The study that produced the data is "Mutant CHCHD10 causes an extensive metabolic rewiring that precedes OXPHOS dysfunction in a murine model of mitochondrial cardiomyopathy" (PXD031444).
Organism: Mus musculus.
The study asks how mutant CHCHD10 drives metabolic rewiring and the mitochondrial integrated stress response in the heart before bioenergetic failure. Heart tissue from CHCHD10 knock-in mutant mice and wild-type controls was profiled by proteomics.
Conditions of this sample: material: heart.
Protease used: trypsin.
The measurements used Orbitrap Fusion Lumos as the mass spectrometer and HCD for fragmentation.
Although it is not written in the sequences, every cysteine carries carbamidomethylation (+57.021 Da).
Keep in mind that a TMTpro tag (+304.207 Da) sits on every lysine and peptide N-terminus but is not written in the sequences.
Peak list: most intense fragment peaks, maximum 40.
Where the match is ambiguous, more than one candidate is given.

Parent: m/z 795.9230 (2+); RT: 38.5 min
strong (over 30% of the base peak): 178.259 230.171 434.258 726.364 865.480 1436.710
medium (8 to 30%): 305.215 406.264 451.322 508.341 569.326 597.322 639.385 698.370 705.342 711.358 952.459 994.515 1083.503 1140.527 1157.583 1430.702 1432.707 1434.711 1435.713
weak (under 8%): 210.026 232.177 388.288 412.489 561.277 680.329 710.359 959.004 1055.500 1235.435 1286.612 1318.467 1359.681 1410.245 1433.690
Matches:
- EYEPEMGK | 99%
Modified residues: only the fixed ones
Chemical formula: C58[13C]14H113N11[15N]4O22S
Calculated monoisotopic mass: 1589.8256 Da
Matched intensity: 60%
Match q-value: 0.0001
Neutral mass: 1589.831 Da
What each peak is:
mz,ion
305.22,tag ion
406.26,a1
434.26,b1
451.32,y1
508.34,y2
569.33,a2
597.32,b2
639.39,y3
698.37,a3
726.36,b3
865.48,y5
952.46,b5
994.52,y6
1055.50,a6
1083.50,b6
1140.53,b7
1157.58,y7